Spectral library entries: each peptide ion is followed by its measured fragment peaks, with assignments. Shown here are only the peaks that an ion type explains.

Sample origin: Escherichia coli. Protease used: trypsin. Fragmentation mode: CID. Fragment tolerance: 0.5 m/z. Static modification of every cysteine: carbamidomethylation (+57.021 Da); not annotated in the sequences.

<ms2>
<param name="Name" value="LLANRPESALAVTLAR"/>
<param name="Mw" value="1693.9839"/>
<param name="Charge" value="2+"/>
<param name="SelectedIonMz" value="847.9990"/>
<masses>1127.7 1128.7 901.6 794.5 568.4 902.6 795.4 1521.9 1520.9 1235.7 1136.7 1236.8 1137.6 569.4 1065.6 630.3 1066.6 952.6 1380.8 1381.8 460.3 743.5 814.6 540.3</masses>
<heights>1.00 0.85 0.49 0.36 0.31 0.25 0.24 0.21 0.18 0.18 0.16 0.16 0.13 0.12 0.11 0.10 0.09 0.08 0.07 0.07 0.07 0.07 0.06 0.06</heights>
<ann>"y(11)" "y(11) iso1" "y(9)" "b(7)" "b(5)" "y(9) iso1" "b(7) iso1" "b(15) iso1" "b(15)" "b(12)" "b(11)" "b(12) iso1" "b(11) iso1" "b(5) iso1" "b(10)" "y(6)" "b(10) iso1" "b(9)" "y(13)-NH3" "y(13)-NH3 iso1" "y(4)" "y(7)" "y(8)" "a(5)"</ann>
</ms2>
Probability: 0.99

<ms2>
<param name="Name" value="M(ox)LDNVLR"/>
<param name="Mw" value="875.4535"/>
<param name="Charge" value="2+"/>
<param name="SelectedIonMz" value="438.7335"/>
<masses>616.3 233.1 429.6 617.3 288.2 261.1 175.1 501.3 589.3 702.3 729.4</masses>
<heights>1.00 0.45 0.36 0.31 0.25 0.24 0.23 0.21 0.15 0.11 0.10</heights>
<ann>"y(5)" "a(2)" "precursor-H2O(2+)" "y(5) iso1" "y(2)" "b(2)" "y(1)" "y(4)" "b(5)" "b(6)" "y(6)"</ann>
</ms2>
Probability: 0.99